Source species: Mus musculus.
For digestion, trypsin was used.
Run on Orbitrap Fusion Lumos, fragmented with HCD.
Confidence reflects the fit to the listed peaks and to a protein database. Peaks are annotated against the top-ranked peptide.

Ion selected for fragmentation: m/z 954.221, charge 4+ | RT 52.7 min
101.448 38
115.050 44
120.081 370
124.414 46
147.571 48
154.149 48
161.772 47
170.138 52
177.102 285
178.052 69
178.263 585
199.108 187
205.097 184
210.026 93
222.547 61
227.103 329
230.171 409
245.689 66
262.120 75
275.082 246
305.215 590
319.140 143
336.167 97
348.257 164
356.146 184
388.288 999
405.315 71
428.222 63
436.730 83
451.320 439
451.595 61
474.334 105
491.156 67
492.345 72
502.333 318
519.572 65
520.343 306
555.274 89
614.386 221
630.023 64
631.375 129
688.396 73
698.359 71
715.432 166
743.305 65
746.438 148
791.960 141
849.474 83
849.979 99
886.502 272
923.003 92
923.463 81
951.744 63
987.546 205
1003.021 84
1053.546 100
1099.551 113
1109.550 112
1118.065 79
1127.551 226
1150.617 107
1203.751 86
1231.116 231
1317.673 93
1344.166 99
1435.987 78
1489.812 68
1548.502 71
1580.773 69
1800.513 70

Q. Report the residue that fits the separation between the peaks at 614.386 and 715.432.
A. They sit 101.046 apart, and that matches threonine (T) (residue mass 101.048).

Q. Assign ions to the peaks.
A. 305.215 = intact tag, 451.320 = y1, 120.081 = imm(F), 177.102 = a2, 886.502 = y5, 1231.116 = y15++, 1127.551 = b7, 614.386 = y2, 987.546 = y6, 205.097 = b2, 356.146 = internal-EPE, 715.432 = y3, 746.438 = internal-ESK(+304.21)P, 319.140 = b3, 791.960 = y8++, 1099.551 = a7, 1109.550 = b7-H2O, 1150.617 = y7, 1053.546 = y12++, 849.979 = y9++ isotope, 1344.166 = y17++, 923.003 = y10++, 555.274 = b7-H2O++, 1003.021 = y11++, 849.474 = y9++, 1118.065 = y13++, 491.156 = internal-NC(+57.02)ES

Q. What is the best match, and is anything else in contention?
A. GFNC(+57.02)ESK(+304.21)PEPEETC(+57.02)FDK(+304.21)YTGNTYK(+304.21)
Estimated probability: 99%
Could also be: none

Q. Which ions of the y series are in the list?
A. y1, y2, y3, y5, y6, y7, y8, y9, y10, y11, y12, y13, y15 and y17.